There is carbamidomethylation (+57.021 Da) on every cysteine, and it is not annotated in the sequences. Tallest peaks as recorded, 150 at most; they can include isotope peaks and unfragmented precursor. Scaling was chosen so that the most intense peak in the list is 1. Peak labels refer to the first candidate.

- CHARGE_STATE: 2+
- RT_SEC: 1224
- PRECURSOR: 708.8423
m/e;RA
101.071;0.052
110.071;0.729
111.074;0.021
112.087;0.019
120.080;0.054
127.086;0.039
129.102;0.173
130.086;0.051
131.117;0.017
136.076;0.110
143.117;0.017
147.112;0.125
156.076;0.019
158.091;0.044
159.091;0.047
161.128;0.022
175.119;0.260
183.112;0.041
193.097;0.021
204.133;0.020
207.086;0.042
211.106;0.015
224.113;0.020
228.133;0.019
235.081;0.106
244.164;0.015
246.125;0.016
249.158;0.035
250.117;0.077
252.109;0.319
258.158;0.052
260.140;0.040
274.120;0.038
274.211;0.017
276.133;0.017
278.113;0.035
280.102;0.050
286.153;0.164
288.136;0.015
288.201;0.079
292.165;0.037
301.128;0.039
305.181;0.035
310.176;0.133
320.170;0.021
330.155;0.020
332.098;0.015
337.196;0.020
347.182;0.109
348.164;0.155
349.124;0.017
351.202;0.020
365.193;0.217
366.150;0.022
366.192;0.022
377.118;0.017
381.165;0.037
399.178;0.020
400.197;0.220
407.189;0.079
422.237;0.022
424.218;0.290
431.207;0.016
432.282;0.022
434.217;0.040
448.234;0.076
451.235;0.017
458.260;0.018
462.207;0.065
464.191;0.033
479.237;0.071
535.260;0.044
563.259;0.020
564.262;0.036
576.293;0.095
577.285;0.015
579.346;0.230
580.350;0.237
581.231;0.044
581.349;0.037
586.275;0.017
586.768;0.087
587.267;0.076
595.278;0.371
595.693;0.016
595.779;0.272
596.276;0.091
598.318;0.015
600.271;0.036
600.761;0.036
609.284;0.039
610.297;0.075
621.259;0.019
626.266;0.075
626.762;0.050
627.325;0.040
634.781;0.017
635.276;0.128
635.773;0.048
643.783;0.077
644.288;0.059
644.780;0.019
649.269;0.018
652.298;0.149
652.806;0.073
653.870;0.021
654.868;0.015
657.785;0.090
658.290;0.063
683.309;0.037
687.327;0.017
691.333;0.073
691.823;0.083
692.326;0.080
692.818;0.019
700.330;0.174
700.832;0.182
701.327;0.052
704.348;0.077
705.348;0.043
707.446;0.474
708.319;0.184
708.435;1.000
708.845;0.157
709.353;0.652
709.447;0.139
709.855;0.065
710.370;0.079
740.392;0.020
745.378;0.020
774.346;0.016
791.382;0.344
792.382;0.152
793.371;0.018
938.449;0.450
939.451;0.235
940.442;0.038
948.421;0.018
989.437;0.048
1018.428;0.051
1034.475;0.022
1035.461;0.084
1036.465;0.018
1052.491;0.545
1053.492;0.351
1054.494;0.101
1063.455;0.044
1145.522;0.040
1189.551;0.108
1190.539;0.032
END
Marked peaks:
101.071	immonium Q
110.071	immonium H
111.074	immonium H 13C
112.087	immonium R-17
120.080	immonium F
158.091	y1-17
175.119	y1
211.106	b2-17
224.113	int(NH-28)
228.133	b2
246.125	int(CL-28)
252.109	int(NH)
274.120	int(CL)
288.201	y2
337.196	a3
347.182	b3-18
348.164	b3-17
365.193	b3
366.150	int(NHN)
366.192	b3 13C
399.178	int(HNF)
431.207	y3-17
448.234	y3
462.207	b4-17
479.237	b4
576.293	y4
586.275	y9-18^2
586.768	y9-17^2
587.267	y9-17^2 13C
595.278	y9^2
595.779	y9^2 13C
596.276	y9^2 13C2
609.284	b5-17
643.783	y10-17^2
644.288	y10-17^2 13C
652.298	y10^2
687.327	y5-17
700.330	prec-17^2
700.832	prec-17^2 13C
701.327	prec-17^2 13C2
704.348	y5
705.348	y5 13C
708.845	prec^2
774.346	y6-17
791.382	y6
792.382	y6 13C
938.449	y7
939.451	y7 13C
1034.475	y8-18
1035.461	y8-17
1036.465	y8-17 13C
1052.491	y8
1053.492	y8 13C
1054.494	y8 13C2
1189.551	y9
Hits:
1. INHNFSQQCLR (99%)
Modified residues: only the fixed ones
Elemental formula: C59H93N21O18S
Matched intensity: 49%
Neutral mass: 1415.670 Da
Order not shown by the fragments: none

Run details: The specimen is from Homo sapiens. The sample: run type: fraction series; strain: MHCC97H; material: cells; health: hepatocellular carcinoma; method: Q Exactive, data-dependent LC-MS/MS. Fragmentation by HCD.